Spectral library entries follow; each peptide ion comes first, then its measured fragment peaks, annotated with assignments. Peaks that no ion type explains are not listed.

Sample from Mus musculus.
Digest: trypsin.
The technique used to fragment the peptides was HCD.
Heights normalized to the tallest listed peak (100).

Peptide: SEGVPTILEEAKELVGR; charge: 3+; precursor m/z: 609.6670
  175.119  37 "y1"
  189.087  32 "a2"
  217.081  52 "b2"
  274.102  76 "b3"
  345.177  31 "a4"
  373.167  9 "b4"
  573.331  13 "y5"
  628.863  23 "y11++"
  679.379  11 "y12++"
  701.431  32 "y6"
  727.913  100 "y13++"
  772.460  11 "y7"
  861.458  10 "y16-H2O++"
  901.511  21 "y8"
  1012.557  15 "y9-H2O"
  1030.559  33 "y9"
  1143.631  28 "y10"
Match confidence: 0.99

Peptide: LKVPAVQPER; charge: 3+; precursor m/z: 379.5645
  84.045  33 "imm(E-H2O)"
  84.081  39 "imm(K-NH3)"
  86.097  80 "imm(L/I)"
  101.071  31 "imm(Q)"
  102.055  11 "imm(E)"
  158.093  7 "y1-NH3"
  175.119  87 "y1"
  242.186  10 "b2"
  256.135  7 "y4-H2O++"
  304.161  9 "y2"
  341.255  6 "b3"
  384.187  9 "y3-NH3"
  401.214  100 "y3"
  509.345  28 "b5"
  512.246  21 "y4-NH3"
  529.273  12 "y4"
  608.409  10 "b6"
Match confidence: 0.99

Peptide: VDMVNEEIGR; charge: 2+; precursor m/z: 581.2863
  84.045  30 "imm(E-H2O)"
  86.097  72 "imm(L/I)"
  102.055  10 "imm(E)"
  104.053  56 "imm(M)"
  112.087  7 "imm(R-NH3)"
  158.092  9 "y1-NH3"
  175.119  100 "y1"
  187.107  26 "a2"
  215.102  44 "b2"
  232.140  17 "y2"
  345.224  17 "y3"
  346.142  33 "b3"
  474.268  19 "y4"
  603.308  18 "y5"
  700.328  8 "y6-NH3"
  717.352  82 "y6"
  816.421  26 "y7"
  947.467  16 "y8"
  1062.486  14 "y9"
Match confidence: 0.90